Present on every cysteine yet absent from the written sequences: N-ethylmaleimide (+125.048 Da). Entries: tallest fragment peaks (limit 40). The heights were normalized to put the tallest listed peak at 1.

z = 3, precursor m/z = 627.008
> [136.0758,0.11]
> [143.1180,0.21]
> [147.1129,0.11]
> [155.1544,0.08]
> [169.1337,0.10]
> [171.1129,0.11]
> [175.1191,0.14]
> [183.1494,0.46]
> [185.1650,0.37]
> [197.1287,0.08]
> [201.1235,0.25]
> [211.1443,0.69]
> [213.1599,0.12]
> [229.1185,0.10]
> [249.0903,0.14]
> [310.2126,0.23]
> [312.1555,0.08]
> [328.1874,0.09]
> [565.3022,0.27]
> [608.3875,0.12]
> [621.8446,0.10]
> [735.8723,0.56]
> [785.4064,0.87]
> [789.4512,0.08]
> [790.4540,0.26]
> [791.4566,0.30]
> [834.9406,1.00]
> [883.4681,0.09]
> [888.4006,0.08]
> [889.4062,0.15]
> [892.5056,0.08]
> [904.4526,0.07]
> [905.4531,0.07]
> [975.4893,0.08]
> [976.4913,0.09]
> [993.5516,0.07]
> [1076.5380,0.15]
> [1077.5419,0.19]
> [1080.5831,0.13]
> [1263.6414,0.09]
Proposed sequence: [Delta:H(2)C(2)]-IAVVCIPSEDELKRR (prob. 0.25); or something unlisted (prob. 0.75)
What each peak is: 143.12 -> internal AV-CO, 171.11 -> internal AV, 175.12 -> y1, 183.15 -> a2, 211.14 -> b2, 310.21 -> b3, 565.30 -> y9²⁺, 621.84 -> y10²⁺, 735.87 -> y11²⁺, 785.41 -> y12²⁺, 834.94 -> y13²⁺

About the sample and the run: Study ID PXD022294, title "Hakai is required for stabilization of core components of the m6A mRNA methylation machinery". Source organism: Drosophila melanogaster. Recorded for this sample: strain: S2R+; material: cells; genotype: control knockdown (lacZ dsRNA). The protease here was trypsin. Instrument = Q Exactive Plus; fragmentation = HCD.